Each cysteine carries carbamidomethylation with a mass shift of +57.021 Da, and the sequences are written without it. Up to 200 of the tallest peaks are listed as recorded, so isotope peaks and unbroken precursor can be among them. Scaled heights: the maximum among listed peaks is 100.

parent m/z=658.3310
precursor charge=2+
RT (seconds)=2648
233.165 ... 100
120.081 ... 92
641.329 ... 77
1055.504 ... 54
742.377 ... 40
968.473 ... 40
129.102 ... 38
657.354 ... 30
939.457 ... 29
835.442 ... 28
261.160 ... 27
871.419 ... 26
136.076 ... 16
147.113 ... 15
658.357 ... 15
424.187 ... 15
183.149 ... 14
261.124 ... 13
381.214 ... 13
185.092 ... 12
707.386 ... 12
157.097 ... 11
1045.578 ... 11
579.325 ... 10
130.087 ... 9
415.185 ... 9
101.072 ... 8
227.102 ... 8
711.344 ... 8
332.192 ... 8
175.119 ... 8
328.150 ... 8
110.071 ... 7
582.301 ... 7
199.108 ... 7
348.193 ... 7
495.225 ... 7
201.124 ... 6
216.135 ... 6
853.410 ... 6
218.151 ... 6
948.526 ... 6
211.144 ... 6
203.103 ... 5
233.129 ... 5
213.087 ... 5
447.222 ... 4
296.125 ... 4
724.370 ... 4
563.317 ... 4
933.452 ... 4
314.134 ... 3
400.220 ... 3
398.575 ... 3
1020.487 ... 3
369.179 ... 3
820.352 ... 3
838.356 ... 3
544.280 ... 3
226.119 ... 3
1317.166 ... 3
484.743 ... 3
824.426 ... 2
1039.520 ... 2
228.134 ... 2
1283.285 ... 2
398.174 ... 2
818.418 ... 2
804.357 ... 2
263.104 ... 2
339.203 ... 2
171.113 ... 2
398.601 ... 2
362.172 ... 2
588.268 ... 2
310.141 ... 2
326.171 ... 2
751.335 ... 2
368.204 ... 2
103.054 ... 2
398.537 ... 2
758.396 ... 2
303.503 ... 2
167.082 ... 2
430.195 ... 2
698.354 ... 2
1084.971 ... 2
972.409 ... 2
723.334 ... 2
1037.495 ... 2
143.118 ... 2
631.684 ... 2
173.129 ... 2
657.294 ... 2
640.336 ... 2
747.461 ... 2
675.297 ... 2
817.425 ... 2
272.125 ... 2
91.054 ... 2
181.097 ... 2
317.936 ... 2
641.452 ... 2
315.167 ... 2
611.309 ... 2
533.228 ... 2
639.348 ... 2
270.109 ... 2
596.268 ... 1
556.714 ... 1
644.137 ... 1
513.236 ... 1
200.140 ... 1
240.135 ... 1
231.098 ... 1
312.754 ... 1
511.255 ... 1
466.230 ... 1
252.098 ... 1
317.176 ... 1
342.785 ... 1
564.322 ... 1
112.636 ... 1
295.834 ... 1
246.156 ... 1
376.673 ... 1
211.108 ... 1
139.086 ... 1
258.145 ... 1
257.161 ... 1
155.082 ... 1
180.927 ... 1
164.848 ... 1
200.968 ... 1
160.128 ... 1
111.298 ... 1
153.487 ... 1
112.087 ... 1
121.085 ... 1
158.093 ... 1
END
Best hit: FISPETPYYAK
Probability correct: 0.99
Chemical formula: C64H90N12O18 | Calculated mass: 1314.6496 Da | Share of listed intensity explained: 67% | Measured neutral mass: 1314.647 Da
Explained peaks:
a2 233.17
imm(F) 120.08
y5 641.33
y9 1055.50
y6 742.38
y8 968.47
y1-H2O 129.10
b2 261.16
y7 871.42
imm(Y) 136.08
y1 147.11
int PYY 424.19
int PY 261.12
y3 381.21
int SP 185.09
int SP-CO 157.10
y1-NH3 130.09
int SPET 415.19
int PE 227.10
int PET 328.15
int TP 199.11
b3 348.19
int PYYA 495.23
y2-NH3 201.12
y7-H2O 853.41
y2 218.15
int ET-CO 203.10
int PY-CO 233.13
int ET-H2O 213.09
int SPE-H2O 296.13
y6-H2O 724.37
int SPE 314.13
y4 544.28
y8++ 484.74
int YYA 398.17
int TP-CO 171.11
int TPY 362.17
int PETPY 588.27
int PET-H2O 310.14
int PETPYY 751.34
int SP-H2O 167.08
y9-H2O 1037.50
int TP-H2O 181.10
y2-H2O 200.14
int ET 231.10
imm(F) iso1 121.09

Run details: Organism: Schistosoma mansoni. Digested with trypsin.